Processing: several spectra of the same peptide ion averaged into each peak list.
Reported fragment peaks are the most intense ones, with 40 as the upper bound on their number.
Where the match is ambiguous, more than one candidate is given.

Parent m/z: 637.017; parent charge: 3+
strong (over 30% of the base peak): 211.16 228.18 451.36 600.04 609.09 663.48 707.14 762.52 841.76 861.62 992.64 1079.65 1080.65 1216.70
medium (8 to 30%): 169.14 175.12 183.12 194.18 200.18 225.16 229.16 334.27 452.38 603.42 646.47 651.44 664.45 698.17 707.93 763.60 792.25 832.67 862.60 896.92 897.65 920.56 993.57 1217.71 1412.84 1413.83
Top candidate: VQVGLPVHSMVVPDIYR (99%)
Modifications: none; Monoisotopic mass: 1908.0291 Da; Order not fixed by the main ion series: V1-Q2, G4-L5, P6-V7, P13-D14, I15-Y16
Peak annotations: 175.12 = y1, 200.18 = a2, 211.16 = b2-NH3, 228.18 = b2, 451.36 = y3, 452.38 = y3 isotope, 600.04 = y10-H2O++, 609.09 = y10++, 646.47 = y5-NH3, 663.48 = y5, 664.45 = y5 isotope, 698.17 = y12-H2O++, 707.14 = y12++, 762.52 = y6, 792.25 = y14++, 832.67 = y15-H2O++, 841.76 = y15++, 861.62 = y7, 862.60 = y7 isotope, 992.64 = y8, 993.57 = y8 isotope, 1079.65 = y9, 1080.65 = y9 isotope, 1216.70 = y10, 1217.71 = y10 isotope, 1412.84 = y12, 1413.83 = y12 isotope

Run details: Source species: Zea mays. The data were collected using HCD fragmentation. Expect fragment mass errors of up to 0.5 m/z.